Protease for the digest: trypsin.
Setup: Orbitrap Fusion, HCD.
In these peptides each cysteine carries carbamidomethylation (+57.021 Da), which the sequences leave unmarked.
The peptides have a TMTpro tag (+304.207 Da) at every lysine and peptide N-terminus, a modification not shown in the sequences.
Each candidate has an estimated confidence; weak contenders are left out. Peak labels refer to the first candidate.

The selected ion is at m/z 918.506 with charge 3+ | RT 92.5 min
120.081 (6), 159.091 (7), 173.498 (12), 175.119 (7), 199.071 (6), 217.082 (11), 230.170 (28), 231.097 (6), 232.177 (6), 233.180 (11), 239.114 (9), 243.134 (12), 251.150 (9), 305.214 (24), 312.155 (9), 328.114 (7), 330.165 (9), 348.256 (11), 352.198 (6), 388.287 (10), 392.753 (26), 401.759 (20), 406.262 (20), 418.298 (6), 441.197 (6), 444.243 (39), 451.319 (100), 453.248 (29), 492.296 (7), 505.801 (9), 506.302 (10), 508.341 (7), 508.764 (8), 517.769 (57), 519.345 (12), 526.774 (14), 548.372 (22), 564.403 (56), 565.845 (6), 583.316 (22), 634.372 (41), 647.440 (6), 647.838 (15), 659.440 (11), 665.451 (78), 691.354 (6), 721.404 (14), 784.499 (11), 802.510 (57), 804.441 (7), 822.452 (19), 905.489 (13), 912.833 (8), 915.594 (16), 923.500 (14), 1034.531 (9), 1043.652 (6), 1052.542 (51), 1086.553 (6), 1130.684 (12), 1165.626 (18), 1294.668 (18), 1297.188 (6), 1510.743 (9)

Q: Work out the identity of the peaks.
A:
199.071  int. ES-H2O
217.082  int. ES
231.097  int. TE
239.114  int. HT
243.134  int. EL
251.150  int. LH
305.214  cleaved tag
312.155  int. LES-H2O
330.165  int. LES
352.198  int. LHT
392.753  y4-H2O++
401.759  y4++
406.262  b1
451.319  y1
519.345  b2
564.403  y2
565.845  y7++
634.372  b3
647.440  y3-H2O
665.451  y3
721.404  b4
784.499  y4-H2O
802.510  y4
804.441  b5-H2O
822.452  b5
905.489  b6-H2O
912.833  p-NH3+++
915.594  y5
923.500  b6
1034.531  b7-H2O
1043.652  y6
1052.542  b7
1086.553  b17-H2O++
1130.684  y7
1165.626  b8
1294.668  b9
1510.743  b11

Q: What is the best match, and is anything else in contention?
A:
- TLDSTTELESELSQLHTIK, 0.99

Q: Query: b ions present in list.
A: b1, b2, b3, b4, b5, b6, b7, b8, b9 and b11.